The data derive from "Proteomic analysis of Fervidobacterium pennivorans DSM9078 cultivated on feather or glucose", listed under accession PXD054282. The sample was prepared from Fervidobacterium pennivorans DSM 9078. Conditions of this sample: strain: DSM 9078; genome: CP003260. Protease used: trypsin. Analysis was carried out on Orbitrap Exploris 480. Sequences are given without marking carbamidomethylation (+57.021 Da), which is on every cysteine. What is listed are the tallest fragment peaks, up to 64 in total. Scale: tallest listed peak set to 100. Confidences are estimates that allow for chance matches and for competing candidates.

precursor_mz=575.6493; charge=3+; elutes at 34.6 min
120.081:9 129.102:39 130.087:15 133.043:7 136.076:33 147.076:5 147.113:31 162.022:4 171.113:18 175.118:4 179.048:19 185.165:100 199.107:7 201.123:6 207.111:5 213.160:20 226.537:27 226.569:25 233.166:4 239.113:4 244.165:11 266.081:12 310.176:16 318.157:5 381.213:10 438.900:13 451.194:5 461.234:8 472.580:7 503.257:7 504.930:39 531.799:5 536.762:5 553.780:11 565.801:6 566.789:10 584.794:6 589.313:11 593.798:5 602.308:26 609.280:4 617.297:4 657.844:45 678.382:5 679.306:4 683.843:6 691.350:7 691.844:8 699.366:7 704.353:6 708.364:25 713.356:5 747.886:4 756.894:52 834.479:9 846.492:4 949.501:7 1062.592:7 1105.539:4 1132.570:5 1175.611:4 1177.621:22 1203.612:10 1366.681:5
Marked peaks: y1-H2O 129.102, y1-NH3 130.087, Imm-Y 136.076, y2-NH3++ 147.076, y1 147.113, int VA 171.113, a2 185.165, int PT 199.107, int TV 201.123, b2 213.160, int TH 239.113, y2 310.176, y3 381.213, int PTHD 451.194, y12+++ 472.580, y13+++ 504.930, y9++ 531.799, y10++ 589.313, y11++ 657.844, y6 678.382, int PTHDID 679.306, y12-H2O++ 699.366, y12++ 708.364, y13-H2O++ 747.886, y13++ 756.894, y7 834.479, y8 949.501, y9 1062.592, y10 1177.621
Candidate: VIPTHDIDRPTVAYK
Confidence in the match: secure, 99%
Share of listed intensity explained: 65%; Stretches of unproven order: V1-I2, P10-V12